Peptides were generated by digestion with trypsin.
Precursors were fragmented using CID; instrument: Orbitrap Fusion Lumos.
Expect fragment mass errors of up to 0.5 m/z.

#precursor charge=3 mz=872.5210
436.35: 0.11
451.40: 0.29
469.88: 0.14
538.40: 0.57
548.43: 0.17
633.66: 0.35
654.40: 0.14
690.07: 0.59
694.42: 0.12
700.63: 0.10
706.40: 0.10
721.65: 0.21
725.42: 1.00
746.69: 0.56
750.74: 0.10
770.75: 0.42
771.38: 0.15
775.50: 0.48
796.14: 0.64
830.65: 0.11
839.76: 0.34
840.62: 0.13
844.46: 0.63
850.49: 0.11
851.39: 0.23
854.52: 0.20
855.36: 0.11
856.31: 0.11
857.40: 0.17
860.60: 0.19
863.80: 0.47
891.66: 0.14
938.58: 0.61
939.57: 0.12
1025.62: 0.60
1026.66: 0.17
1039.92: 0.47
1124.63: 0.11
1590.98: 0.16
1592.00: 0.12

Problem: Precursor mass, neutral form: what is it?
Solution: First m/z − 1.00728, then × 3: 2614.541 Da.

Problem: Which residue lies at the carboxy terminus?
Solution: Residue: lysine (K).

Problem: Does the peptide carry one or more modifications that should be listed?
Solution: Yes, as follows: a TMTpro tag on the N-terminus, oxidation on M15 and a TMTpro tag on K19.

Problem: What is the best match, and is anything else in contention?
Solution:
- [TMTpro]-QLGPPVQQIILVSPM[Oxidation]GVSK[TMTpro] (very strong)

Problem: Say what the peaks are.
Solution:
451.40 y1
469.88 y6(2+)
538.40 y2
633.66 b9(2+)
690.07 b10(2+)
694.42 y4
746.69 b11(2+)
796.14 b12(2+)
830.65 b13-H2O(2+)
839.76 b13(2+)
860.60 y13(2+)
938.58 y6
939.57 y6 iso1
1025.62 y7
1026.66 y7 iso1
1039.92 b17(2+)
1124.63 y8
1590.98 b12

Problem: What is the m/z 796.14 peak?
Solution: m/z 796.14 is labelled b12(2+), which refers to the first 12 residues (QLGPPVQQIILV), charge 2+.

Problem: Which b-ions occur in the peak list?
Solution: b9, b10, b11, b12, b13 and b17.